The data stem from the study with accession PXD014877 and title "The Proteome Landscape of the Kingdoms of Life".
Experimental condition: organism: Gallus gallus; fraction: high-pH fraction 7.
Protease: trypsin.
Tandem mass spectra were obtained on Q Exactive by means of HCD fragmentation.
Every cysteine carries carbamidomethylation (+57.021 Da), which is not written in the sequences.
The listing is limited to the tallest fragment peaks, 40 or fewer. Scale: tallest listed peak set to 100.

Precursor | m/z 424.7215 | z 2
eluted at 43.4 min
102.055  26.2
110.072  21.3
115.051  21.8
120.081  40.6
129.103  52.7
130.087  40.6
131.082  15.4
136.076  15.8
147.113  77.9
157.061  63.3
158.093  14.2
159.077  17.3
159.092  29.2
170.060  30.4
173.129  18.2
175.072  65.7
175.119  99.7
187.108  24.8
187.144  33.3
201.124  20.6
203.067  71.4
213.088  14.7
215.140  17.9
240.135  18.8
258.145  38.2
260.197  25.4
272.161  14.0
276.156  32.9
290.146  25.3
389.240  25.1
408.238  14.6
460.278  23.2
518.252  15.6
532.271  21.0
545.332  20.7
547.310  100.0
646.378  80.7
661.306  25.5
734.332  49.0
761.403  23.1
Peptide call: SDVSALEK
Probability correct: 0.55
Runners-up: SDVSAIEK (prob. 0.40)
Measured neutral mass: 847.428 Da
Identified fragments under the best match:
147.113	y1+
276.156	y2+
389.240	y3+
460.278	y4+
547.310	y5+
646.378	y6+
761.403	y7+
203.067	b2+
129.103	y1-H2O+
130.087	y1-NH3+
258.145	y2-H2O+
175.072	a2+
131.082	SA-CO internal
159.077	SA internal
187.108	VS internal
272.161	SAL internal
102.055	E immonium